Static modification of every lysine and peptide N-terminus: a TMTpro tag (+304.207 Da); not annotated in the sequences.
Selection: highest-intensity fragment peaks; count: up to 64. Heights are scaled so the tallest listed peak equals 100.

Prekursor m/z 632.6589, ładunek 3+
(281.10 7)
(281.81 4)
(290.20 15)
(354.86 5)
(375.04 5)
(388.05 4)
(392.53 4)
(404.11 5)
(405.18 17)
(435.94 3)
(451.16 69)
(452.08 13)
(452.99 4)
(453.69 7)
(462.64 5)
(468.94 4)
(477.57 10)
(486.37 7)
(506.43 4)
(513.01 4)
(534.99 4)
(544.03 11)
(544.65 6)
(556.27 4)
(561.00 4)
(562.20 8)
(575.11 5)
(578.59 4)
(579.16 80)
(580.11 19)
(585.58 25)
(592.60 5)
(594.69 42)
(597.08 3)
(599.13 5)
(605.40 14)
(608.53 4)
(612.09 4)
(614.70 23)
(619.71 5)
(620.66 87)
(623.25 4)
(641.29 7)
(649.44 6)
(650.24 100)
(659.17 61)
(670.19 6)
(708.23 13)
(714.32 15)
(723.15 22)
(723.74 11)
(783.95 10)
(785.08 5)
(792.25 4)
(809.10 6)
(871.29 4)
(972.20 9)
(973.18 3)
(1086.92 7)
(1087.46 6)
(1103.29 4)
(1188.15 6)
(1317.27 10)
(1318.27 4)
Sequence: M[Oxidation]FANSTDTEQK - 0.99
Modified residues: oxidation on M1; Molecular formula: C68[13C]14H132N16[15N]4O28S; Calculated monoisotopic mass: 1894.9592 Da; Error: -2.3 ppm; Explained intensity: 63%; Bonds covered: 8 of 10; From protein: Gp21.9 (21.9, B6V2S8); Species: Bacillus phage; Order not fixed by the main ion series: M1-F2, N4-S5
Annotated peaks:
(281.10 7) [?]
(281.81 4) [?]
(290.20 15) [y(2) 2+]
(354.86 5) [?]
(375.04 5) [?]
(388.05 4) [?]
(392.53 4) [?]
(404.11 5) [?]
(405.18 17) [y(4) 2+]
(435.94 3) [?]
(451.16 69) [y(1)]
(452.08 13) [?]
(452.99 4) [?]
(453.69 7) [?]
(462.64 5) [y(5) 2+]
(468.94 4) [?]
(477.57 10) [b(6)-H2O 2+]
(486.37 7) [?]
(506.43 4) [?]
(513.01 4) [y(6) 2+]
(534.99 4) [?]
(544.03 11) [b(7) 2+]
(544.65 6) [?]
(556.27 4) [?]
(561.00 4) [?]
(562.20 8) [y(2)-NH3]
(575.11 5) [?]
(578.59 4) [?]
(579.16 80) [y(2)]
(580.11 19) [y(2) 13C]
(585.58 25) [b(8)-H2O 2+]
(592.60 5) [?]
(594.69 42) [b(8) 2+]
(597.08 3) [?]
(599.13 5) [b(2)]
(605.40 14) [?]
(608.53 4) [?]
(612.09 4) [?]
(614.70 23) [?]
(619.71 5) [?]
(620.66 87) [?]
(623.25 4) [?]
(641.29 7) [?]
(649.44 6) [?]
(650.24 100) [b(9)-H2O 2+]
(659.17 61) [b(9) 2+]
(670.19 6) [b(3)]
(708.23 13) [y(3)]
(714.32 15) [b(10)-H2O 2+ or y(10)-NH3 2+]
(723.15 22) [?]
(723.74 11) [b(10) 2+]
(783.95 10) [?]
(785.08 5) [?]
(792.25 4) [y(4)-NH3]
(809.10 6) [?]
(871.29 4) [b(5)]
(972.20 9) [b(6)]
(973.18 3) [b(6) 13C]
(1086.92 7) [?]
(1087.46 6) [b(7)]
(1103.29 4) [?]
(1188.15 6) [?]
(1317.27 10) [b(9)]
(1318.27 4) [b(9) 13C]

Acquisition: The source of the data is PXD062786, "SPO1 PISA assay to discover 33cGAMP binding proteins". Species of origin: Bacillus phage SPO1. The study asks which proteins in Bacillus phage SPO1-infected cell lysate bind the bacterial immune signal 3′3′-cGAMP, as part of discovering the anti-CBASS protein Acb4. Lysates were incubated with buffer, 3′3′-cGAMP or 3′3′-cGG, heated across a temperature gradient, and the soluble proteins were compared by TMT-multiplexed proteome integral solubility alteration (PISA) proteomics. Infected lysate plus ligand (200 µM) heated 48–58 °C; soluble fraction reduced, alkylated, precipitated, trypsin/LysC digested, TMTpro 16-plex labelled, pooled, high-pH fractionated (6); Orbitrap Eclipse with FAIMS, 180-min nanoLC, SPS-MS3 quantification. The sample: material: phage-infected cell lysate; extract: soluble protein after heat treatment (PISA); multiplexed conditions: buffer control, 3′3′-cGAMP 200 µM, 3′3′-cGG 200 µM; heat gradient 48–58 °C. Cleaved with trypsin. Acquisition details: instrument Orbitrap Eclipse, fragmentation CID. The fragment scans are low resolution (about ±0.5 m/z).